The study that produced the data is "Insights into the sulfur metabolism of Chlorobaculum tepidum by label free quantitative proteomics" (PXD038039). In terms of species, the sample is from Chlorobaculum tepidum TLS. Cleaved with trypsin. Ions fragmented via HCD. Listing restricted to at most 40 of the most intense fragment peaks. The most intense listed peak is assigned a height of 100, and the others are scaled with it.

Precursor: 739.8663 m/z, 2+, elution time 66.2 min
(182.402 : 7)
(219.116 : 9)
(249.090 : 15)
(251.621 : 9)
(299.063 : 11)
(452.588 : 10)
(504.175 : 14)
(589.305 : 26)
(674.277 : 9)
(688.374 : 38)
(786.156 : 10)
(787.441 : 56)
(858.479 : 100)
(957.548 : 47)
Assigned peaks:
589.31: y5
688.37: y6
787.44: y7
858.48: y8
957.55: y9
504.18: b5-H2O
674.28: b7-H2O
249.09: int. TM(ox)
Putative IDs:
* SGETM(ox)VAVVQNATR - 0.90
Modifications: oxidation on M5; Elemental formula: C59H103N19O23S; Calculated mass: 1477.7195 Da; Matched intensity: 85%; Bonds covered: 5 of 13; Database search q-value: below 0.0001; Source protein: uroporphyrinogen-III C-methyltransferase (CT2238, Q8KAC5); Organism: Chlorobaculum tepidum; Stretches of unproven order: S1-M5, Q10-R14